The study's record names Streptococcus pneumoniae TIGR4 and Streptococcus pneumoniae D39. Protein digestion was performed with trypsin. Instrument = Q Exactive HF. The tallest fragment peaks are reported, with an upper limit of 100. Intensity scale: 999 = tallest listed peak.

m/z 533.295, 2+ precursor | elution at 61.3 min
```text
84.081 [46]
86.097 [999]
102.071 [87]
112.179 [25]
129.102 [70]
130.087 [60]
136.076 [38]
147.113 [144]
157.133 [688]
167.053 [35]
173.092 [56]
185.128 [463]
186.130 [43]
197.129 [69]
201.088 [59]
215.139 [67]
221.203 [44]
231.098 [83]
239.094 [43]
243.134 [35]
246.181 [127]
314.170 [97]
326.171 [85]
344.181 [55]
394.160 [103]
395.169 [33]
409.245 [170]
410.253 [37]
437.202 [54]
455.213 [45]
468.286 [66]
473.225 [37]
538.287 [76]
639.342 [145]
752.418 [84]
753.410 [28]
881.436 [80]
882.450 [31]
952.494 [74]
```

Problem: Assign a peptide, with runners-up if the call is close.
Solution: LAELTEYVK
Conf.: 0.99
Next best: -

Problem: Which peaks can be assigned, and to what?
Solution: 84.081 [imm(K-NH3)] | 86.097 [imm(L/I)] | 129.102 [y1-H2O] | 130.087 [y1-NH3] | 136.076 [imm(Y)] | 147.113 [y1] | 157.133 [a2] | 173.092 [int AE-CO] | 185.128 [b2] | 186.130 [b2 M+1] | 197.129 [int LT-H2O] | 201.088 [int AE] | 215.139 [int LT] | 231.098 [int TE] | 243.134 [int EL] | 246.181 [y2] | 314.170 [b3] | 326.171 [int ELT-H2O] | 344.181 [int ELT] | 394.160 [int TEY] | 409.245 [y3] | 473.225 [int ELTE] | 538.287 [y4] | 752.418 [y6] | 952.494 [y8]

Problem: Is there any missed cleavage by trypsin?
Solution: None were missed.

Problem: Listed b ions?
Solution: b2 and b3.

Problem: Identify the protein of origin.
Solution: Zinc-binding lipoprotein AdcA (adcA, O05703, Streptococcus pneumoniae), residues 235 to 243.

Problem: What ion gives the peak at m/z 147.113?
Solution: The peak at m/z 147.113 is the ion y1, which here means the last residue (K), charge 1+.